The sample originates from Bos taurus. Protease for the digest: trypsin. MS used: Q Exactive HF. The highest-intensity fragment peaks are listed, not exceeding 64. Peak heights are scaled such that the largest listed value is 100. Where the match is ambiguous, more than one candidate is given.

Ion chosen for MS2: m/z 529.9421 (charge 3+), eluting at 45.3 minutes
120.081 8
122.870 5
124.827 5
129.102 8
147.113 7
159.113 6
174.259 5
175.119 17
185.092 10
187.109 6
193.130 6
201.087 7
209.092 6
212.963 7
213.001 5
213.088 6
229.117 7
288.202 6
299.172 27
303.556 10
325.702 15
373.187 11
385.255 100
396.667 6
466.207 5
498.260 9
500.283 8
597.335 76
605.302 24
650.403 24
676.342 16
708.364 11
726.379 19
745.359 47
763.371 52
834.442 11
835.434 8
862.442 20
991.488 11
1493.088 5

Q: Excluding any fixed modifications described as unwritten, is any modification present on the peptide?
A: No, none.

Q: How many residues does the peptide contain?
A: It contains 14 residues.

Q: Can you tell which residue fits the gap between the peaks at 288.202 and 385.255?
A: Peak-to-peak difference 97.053; matches proline (P), residue mass 97.053.

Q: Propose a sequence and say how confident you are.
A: RYLGDASVEPDPLR
Match confidence: 99%

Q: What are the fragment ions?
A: int(SV-CO) 159.113, y1 175.119, int(PD-CO) 185.092, int(SV) 187.109, y3 2+ 193.130, int(PD) 213.088, int(VE) 229.117, y2 288.202, y5 2+ 299.172, b7-H2O 2+ 373.187, y3 385.255, y4 500.283, y5 597.335, b5 605.302, b6 676.342, y6-H2O 708.364, y6 726.379, b7-H2O 745.359, b7 763.371, a8 834.442, b8 862.442, b9 991.488

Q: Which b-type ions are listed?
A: b5, b6, b7, b8 and b9.

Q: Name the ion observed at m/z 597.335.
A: At m/z 597.335 the ion is y5, which denotes the last 5 residues (PDPLR), charge 1+.

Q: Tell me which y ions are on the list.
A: y1, y2, y3, y4, y5 and y6.